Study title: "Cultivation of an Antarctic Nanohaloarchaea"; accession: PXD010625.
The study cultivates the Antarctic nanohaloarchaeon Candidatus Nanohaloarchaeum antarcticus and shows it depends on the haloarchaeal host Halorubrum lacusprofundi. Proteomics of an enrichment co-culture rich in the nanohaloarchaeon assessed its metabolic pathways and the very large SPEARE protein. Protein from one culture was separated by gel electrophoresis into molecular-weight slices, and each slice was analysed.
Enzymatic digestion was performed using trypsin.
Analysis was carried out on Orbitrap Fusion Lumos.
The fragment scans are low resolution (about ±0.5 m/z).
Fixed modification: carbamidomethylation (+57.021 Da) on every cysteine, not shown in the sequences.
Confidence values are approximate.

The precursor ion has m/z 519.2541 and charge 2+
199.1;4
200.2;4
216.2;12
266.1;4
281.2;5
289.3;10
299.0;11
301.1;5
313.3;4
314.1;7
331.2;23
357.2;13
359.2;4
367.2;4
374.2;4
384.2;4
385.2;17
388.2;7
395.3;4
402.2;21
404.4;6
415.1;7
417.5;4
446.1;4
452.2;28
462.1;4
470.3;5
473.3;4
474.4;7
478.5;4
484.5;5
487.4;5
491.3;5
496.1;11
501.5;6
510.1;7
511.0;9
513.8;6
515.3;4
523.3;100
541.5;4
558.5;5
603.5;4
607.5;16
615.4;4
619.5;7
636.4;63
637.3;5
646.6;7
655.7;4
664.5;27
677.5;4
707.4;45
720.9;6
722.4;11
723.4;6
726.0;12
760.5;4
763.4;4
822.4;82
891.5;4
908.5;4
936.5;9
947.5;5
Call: TNDAIAYGGR (99%)
Error: -0.1 ppm | Intensity explained: 59% | Cleavages seen: 7 of 9 | Observed mass: 1036.494 Da | Stretches of unproven order: G8-R10
Explained peaks:
199.1;4 (b2-NH3)
200.2;4 (?)
216.2;12 (b2)
266.1;4 (?)
281.2;5 (?)
289.3;10 (y3)
299.0;11 (?)
301.1;5 (?)
313.3;4 (?)
314.1;7 (b3-NH3)
331.2;23 (b3)
357.2;13 (?)
359.2;4 (?)
367.2;4 (?)
374.2;4 (a4)
384.2;4 (b4-H2O)
385.2;17 (b4-NH3)
388.2;7 (?)
395.3;4 (?)
402.2;21 (b4)
404.4;6 (?)
415.1;7 (?)
417.5;4 (?)
446.1;4 (?)
452.2;28 (y4)
462.1;4 (?)
470.3;5 (?)
473.3;4 (?)
474.4;7 (?)
478.5;4 (?)
484.5;5 (?)
487.4;5 (?)
491.3;5 (?)
496.1;11 (?)
501.5;6 (?)
510.1;7 (?)
511.0;9 (?)
513.8;6 (?)
515.3;4 (b5)
523.3;100 (y5)
541.5;4 (?)
558.5;5 (?)
603.5;4 (?)
607.5;16 (?)
615.4;4 (?)
619.5;7 (?)
636.4;63 (y6)
637.3;5 (y6+i)
646.6;7 (?)
655.7;4 (?)
664.5;27 (?)
677.5;4 (?)
707.4;45 (y7)
720.9;6 (?)
722.4;11 (?)
723.4;6 (?)
726.0;12 (?)
760.5;4 (?)
763.4;4 (?)
822.4;82 (y8)
891.5;4 (?)
908.5;4 (?)
936.5;9 (y9)
947.5;5 (?)